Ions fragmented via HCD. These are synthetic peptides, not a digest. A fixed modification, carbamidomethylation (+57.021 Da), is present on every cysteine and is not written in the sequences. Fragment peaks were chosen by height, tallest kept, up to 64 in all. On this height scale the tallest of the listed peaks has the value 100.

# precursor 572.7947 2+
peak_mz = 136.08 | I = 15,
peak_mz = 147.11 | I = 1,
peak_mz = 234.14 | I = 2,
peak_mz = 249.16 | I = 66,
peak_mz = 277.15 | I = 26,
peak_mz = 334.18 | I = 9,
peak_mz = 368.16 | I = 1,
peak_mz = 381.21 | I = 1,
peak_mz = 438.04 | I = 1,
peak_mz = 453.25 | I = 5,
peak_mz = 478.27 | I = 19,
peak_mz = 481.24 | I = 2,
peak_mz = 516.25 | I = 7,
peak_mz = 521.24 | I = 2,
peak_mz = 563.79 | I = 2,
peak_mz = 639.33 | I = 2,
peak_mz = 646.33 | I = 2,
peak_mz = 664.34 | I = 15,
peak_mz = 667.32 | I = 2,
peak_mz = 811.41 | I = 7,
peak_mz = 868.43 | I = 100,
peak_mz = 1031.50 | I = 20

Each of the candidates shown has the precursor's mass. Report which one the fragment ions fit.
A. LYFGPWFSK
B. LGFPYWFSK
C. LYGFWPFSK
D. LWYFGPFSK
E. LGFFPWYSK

C fits best. Totals of matched b and y ions: 9 for A, 5 for B, 13 for C, 7 for D and 4 for E.

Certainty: secure, 99%
What each peak is: 136.08 immonium Y, 147.11 y1, 234.14 y2, 249.16 a2, 277.15 b2, 334.18 b3, 368.16 int(YGF), 381.21 y3, 453.25 a4, 478.27 y4, 481.24 b4, 516.25 y8^2+, 563.79 p-H2O^2+, 639.33 a5, 646.33 y5-H2O, 664.34 y5, 667.32 b5, 811.41 y6, 868.43 y7, 1031.50 y8